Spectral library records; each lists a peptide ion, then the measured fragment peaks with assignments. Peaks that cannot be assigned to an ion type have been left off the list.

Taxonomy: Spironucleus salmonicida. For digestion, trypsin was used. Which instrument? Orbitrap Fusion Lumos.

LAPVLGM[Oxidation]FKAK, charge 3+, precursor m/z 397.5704
120.080 148 = immonium F
129.102 282 = y(1)-H2O
157.133 396 = a(2)
185.128 394 = b(2)
218.149 134 = y(2)
346.242 101 = y(3)
367.233 115 = internal PVLG
405.728 417 = y(7)++
455.259 116 = y(8)++
493.310 134 = y(4)
503.789 161 = y(9)++
633.369 598 = y(6)-CH4SO
697.365 1000 = y(6)
746.453 717 = y(7)-CH4SO
810.449 979 = y(7)
845.521 289 = y(8)-CH4SO
Confidence: 99%

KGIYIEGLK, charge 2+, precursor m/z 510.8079
129.102 505 = y(1)-H2O
130.086 151 = y(1)-NH3
136.075 323 = immonium Y
147.112 259 = y(1)
169.097 58 = b(2)-NH3
186.123 44 = b(2)
249.160 36 = internal IY-CO
260.196 38 = y(2)
277.153 50 = internal IY
281.196 48 = b(3)-H2O
282.180 42 = b(3)-NH3
317.217 305 = y(3)
334.175 47 = internal GIY
428.249 69 = y(4)-H2O
446.260 56 = y(4)
502.294 268 = prec-NH3++
559.343 76 = y(5)
704.396 126 = b(6)
722.409 354 = y(6)
835.491 193 = y(7)
874.501 150 = b(8)
892.511 1000 = y(8)
Confidence: 99%

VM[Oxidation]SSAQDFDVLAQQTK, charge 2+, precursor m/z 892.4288
235.074 97 = internal M[Oxidation]S
247.110 466 = b(2)
334.142 158 = b(3)
359.189 124 = y(3)-NH3
376.218 400 = y(3)
403.162 181 = b(4)-H2O
487.250 126 = y(4)-NH3
504.275 439 = y(4)
575.312 1000 = y(5)
688.395 630 = y(6)
787.462 430 = y(7)
860.424 154 = prec-CH4SO++
902.490 474 = y(8)
1049.560 430 = y(9)
1147.553 168 = y(10)-NH3
1164.584 845 = y(10)
1275.622 232 = y(11)-NH3
1292.645 445 = y(11)
1363.684 355 = y(12)
1450.714 184 = y(13)
1537.742 857 = y(14)
Confidence: 99%

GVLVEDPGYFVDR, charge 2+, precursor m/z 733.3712
120.080 27 = immonium F
129.102 48 = a(2)
157.096 46 = b(2)
175.118 35 = y(1)
185.164 83 = internal VL-CO
213.159 59 = internal VL
270.180 331 = b(3)
853.416 1000 = y(7)
968.446 259 = y(8)
1097.486 350 = y(9)
1196.551 61 = y(10)
Confidence: 99%

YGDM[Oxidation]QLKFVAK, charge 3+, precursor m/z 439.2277
129.102 275 = y(1)-H2O
130.086 131 = y(1)-NH3
136.075 1000 = immonium Y
147.112 212 = y(1)
200.139 96 = y(2)-H2O
201.122 81 = y(2)-NH3
218.149 243 = y(2)
221.091 21 = b(2)
317.217 38 = y(3)
458.784 93 = y(8)-CH4SO++
464.284 131 = y(4)
490.782 52 = y(8)++
544.806 270 = y(10)-CH4SO++
548.296 45 = y(9)++
576.806 280 = y(10)++
592.379 135 = y(5)
705.463 154 = y(6)
833.523 47 = y(7)
834.526 50 = y(7) 13C
935.464 112 = b(8)-CH4SO
Confidence: 99%

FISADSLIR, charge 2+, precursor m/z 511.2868
120.080 260 = immonium F
175.118 34 = y(1)
201.122 166 = internal IS
233.163 435 = a(2)
261.158 45 = b(2)
488.318 219 = y(4)
603.341 50 = y(5)
674.380 110 = y(6)
761.411 1000 = y(7)
874.494 80 = y(8)
Confidence: 99%